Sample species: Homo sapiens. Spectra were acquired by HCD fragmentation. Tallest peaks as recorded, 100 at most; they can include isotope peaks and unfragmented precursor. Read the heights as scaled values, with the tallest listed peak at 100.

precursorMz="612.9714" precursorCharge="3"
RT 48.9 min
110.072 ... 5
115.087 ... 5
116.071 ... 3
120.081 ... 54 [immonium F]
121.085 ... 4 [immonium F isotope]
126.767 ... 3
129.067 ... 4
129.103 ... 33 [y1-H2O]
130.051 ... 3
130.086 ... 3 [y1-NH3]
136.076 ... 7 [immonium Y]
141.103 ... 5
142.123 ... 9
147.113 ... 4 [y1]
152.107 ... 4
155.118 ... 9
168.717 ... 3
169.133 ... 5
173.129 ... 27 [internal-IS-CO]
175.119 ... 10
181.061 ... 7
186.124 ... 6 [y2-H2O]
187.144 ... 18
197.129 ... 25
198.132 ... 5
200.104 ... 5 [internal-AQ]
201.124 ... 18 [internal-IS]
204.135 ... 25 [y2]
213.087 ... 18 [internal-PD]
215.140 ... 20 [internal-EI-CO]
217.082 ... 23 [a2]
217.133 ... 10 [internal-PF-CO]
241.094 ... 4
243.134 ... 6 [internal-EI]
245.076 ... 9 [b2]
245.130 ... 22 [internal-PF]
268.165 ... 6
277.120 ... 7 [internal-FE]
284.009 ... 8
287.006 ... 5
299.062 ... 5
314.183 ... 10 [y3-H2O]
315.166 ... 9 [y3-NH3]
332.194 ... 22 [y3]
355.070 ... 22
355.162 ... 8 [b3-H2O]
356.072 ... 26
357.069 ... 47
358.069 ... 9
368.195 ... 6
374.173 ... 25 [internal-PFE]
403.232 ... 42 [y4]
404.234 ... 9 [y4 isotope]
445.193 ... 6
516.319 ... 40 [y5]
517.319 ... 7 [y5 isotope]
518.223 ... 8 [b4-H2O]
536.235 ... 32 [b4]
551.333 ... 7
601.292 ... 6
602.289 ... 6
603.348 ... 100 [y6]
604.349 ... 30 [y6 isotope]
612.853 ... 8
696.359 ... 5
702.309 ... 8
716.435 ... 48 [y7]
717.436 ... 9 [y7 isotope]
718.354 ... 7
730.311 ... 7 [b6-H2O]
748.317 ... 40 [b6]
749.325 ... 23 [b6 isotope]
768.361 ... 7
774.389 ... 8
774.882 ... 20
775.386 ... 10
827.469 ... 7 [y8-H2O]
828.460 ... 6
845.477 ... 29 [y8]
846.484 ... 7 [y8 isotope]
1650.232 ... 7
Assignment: DEKYPDPFEISLAQGK
How sure: firm
Elemental formula: C83H125N19O28
Calculated monoisotopic mass: 1835.8941 Da
From protein: Pro-interleukin-16 (IL16, Q14005)
Taxon: Homo sapiens
Observed mass: 1835.892 Da
Order not fixed by the main ion series: D1-E2, K3-Y4, P5-D6, P7-F8